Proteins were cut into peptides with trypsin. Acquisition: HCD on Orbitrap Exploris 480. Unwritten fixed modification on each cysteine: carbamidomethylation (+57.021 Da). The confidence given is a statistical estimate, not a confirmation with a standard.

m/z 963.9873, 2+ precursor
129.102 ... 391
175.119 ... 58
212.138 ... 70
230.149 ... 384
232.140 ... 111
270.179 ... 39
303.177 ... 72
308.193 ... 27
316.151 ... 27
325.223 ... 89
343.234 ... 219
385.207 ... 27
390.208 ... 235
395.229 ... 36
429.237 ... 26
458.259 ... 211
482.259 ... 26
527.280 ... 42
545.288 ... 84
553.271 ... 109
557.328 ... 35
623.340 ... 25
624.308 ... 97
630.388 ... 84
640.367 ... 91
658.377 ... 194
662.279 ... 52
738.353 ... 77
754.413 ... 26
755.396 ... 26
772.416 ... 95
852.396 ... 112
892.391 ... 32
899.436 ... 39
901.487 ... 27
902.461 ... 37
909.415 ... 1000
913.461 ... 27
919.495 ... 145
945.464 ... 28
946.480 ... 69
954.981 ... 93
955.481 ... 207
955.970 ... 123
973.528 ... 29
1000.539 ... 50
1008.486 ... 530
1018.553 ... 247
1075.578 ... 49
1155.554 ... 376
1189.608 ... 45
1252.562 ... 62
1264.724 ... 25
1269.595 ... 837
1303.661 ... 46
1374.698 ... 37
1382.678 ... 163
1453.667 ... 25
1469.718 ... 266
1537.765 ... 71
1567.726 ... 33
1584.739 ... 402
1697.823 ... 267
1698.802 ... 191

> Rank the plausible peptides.
* TKIDSINFVGNNAYSAGR - 0.99

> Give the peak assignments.
175.119 is y1, 212.138 is b2-H2O, 230.149 is b2, 232.140 is y2, 303.177 is y3, 316.151 is internal IDS, 325.223 is b3-H2O, 343.234 is b3, 390.208 is y4, 429.237 is internal IDSI, 458.259 is b4, 527.280 is b5-H2O, 545.288 is b5, 553.271 is y5, 624.308 is y6, 640.367 is b6-H2O, 658.377 is b6, 738.353 is y7, 754.413 is b7-H2O, 755.396 is b7-NH3, 772.416 is b7, 852.396 is y8, 892.391 is y9-NH3, 902.461 is b8-NH3, 909.415 is y9, 913.461 is y17++, 919.495 is b8, 954.981 is precursor-H2O++, 955.481 is precursor-NH3++, 1000.539 is b9-H2O, 1008.486 is y10, 1018.553 is b9, 1075.578 is b10, 1155.554 is y11, 1189.608 is b11, 1252.562 is y12-NH3, 1269.595 is y12, 1303.661 is b12, 1374.698 is b13, 1382.678 is y13, 1469.718 is y14, 1537.765 is b14, 1567.726 is y15-NH3, 1584.739 is y15, 1697.823 is y16

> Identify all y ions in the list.
y1, y2, y3, y4, y5, y6, y7, y8, y9, y10, y11, y12, y13, y14, y15, y16 and y17.

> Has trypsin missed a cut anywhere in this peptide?
1, after K2.

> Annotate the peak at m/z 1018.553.
m/z 1018.553 is b9: the first 9 residues (TKIDSINFV), charge 1+.